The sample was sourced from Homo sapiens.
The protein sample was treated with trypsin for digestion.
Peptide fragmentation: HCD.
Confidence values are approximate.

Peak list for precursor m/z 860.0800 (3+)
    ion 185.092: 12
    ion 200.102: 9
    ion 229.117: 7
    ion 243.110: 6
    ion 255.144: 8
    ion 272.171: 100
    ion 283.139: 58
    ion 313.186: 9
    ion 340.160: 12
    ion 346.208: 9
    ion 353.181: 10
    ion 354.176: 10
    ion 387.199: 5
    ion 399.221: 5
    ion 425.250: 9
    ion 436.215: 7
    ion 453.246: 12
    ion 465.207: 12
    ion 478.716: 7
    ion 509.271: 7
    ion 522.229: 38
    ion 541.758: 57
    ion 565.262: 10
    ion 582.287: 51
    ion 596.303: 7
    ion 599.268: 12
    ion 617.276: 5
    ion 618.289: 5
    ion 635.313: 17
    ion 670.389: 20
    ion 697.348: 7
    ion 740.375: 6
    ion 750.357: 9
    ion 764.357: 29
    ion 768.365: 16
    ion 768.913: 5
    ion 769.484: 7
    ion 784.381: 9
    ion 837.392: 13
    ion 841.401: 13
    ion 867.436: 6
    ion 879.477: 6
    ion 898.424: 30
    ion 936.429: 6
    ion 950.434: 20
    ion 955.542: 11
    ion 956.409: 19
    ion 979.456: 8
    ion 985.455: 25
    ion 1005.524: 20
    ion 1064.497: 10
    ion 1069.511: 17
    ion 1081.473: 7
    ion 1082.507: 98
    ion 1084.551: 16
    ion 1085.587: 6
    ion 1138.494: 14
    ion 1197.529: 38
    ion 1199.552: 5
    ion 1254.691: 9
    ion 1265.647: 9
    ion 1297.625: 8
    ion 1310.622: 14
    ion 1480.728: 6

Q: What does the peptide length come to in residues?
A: Length: 25 residues.

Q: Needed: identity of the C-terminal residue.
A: It is lysine (K).

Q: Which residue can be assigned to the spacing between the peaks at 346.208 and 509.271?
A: Gap: 163.063 | Match: tyrosine (Y) | Residue mass: 163.063

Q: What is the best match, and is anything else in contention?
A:
1) QAPGQGLEWMGIIN[Deamidated]PSGGSTSYAQK, probability 99%

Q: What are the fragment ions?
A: 1082.51 = y11+, 283.14 = PGQ internal, 541.76 = y11++, 582.29 = PGQGLE internal, 1197.53 = y12+, 522.23 = b6-NH3+, 898.42 = y9+, 764.36 = b8-NH3+, 985.46 = y10+, 950.43 = b9-NH3+, 635.31 = b7-NH3+, 1310.62 = y13+, 1138.49 = b11-NH3+, 841.40 = y8+, 453.25 = PGQGL internal, 599.27 = y12++, 185.09 = PS internal, 340.16 = PGQG internal, 465.21 = b5-NH3+, 1064.50 = y11-H2O+, 354.18 = b4+, 346.21 = y3+, 784.38 = y7+, 200.10 = b2+, 229.12 = IN[Deamidated] internal, 1081.47 = b10-NH3+, 509.27 = y4+, 697.35 = y6+, 596.30 = y5+, 243.11 = GQG internal, 1480.73 = y15+, 399.22 = GIIN[Deamidated] internal

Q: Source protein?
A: Immunoglobulin heavy variable 1-46 (IGHV1-46, P01743), residues 58 to 82.

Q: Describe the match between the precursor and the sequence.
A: The m/z should be 860.0796 in theory, so the error is +0.5 ppm.

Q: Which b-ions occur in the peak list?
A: b2 and b4.